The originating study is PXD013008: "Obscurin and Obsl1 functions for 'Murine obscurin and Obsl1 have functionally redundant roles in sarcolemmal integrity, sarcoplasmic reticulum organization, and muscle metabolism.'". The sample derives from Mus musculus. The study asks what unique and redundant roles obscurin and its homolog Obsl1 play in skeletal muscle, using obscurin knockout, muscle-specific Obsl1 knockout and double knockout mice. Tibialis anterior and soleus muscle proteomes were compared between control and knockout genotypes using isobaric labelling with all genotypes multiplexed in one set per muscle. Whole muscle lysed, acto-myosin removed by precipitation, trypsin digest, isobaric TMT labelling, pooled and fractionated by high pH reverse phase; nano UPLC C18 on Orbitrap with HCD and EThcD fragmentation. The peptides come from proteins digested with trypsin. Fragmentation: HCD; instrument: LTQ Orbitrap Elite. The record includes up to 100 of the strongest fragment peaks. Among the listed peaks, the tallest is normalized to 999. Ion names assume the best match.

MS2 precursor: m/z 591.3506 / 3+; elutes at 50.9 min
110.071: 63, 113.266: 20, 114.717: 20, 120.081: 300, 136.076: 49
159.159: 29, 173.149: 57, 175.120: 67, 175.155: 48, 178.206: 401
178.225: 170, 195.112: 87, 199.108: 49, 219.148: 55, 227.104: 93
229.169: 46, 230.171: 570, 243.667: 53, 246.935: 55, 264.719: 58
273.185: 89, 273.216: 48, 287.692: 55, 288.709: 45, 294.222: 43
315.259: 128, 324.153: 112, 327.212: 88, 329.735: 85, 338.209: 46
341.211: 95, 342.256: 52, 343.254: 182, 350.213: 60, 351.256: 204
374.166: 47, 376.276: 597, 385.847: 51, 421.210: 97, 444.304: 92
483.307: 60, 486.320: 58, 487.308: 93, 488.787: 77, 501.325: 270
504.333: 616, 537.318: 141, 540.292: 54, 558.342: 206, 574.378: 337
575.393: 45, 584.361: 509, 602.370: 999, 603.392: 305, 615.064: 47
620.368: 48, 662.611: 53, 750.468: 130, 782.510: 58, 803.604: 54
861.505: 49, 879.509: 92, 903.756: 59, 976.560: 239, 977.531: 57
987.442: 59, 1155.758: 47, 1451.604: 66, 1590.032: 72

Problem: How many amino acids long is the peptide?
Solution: The peptide has 12 residues.

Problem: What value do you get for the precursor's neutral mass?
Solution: Result 1771.030 Da; calc: (m/z − 1.00728) × 3.

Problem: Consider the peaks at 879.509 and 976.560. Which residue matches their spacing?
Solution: Gap of 97.051 observed, consistent with residue mass 97.053 for proline (P).

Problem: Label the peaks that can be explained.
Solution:
y1 +K(tmt) 376.276
y2 +Q 504.333
y3 +V 603.392
y4 +F 750.468
y5 +E 879.509
y6 +P 976.560
y6^2 488.787
y7^2 +P 537.318
b1 +(tmt)-I 343.254
b2 +T 444.304
b3 +G 501.325
b4 +T 602.370
y2-H2O 486.320
y2-NH3 487.308
y5-H2O 861.505
b3-H2O 483.307
b4-H2O 584.361
a1 315.259
a4 574.378
internal-PP 195.112
internal-TP 199.108
internal-PE 227.104
internal-PPE 324.153
internal-PPPE 421.210
F immonium 120.081
intact tag 230.171

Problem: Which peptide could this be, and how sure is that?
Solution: (tmt)-ITGTPPPEFVQK(tmt) (prob. 99%)

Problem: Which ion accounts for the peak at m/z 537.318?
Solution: The ion y7^2 accounts for m/z 537.318: the last 7 residues (PPEFVQK), charge 2+.

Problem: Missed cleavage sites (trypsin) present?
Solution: The peptide contains none.

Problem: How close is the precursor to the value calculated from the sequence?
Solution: +0.8 ppm, based on a calculated m/z of 591.3501.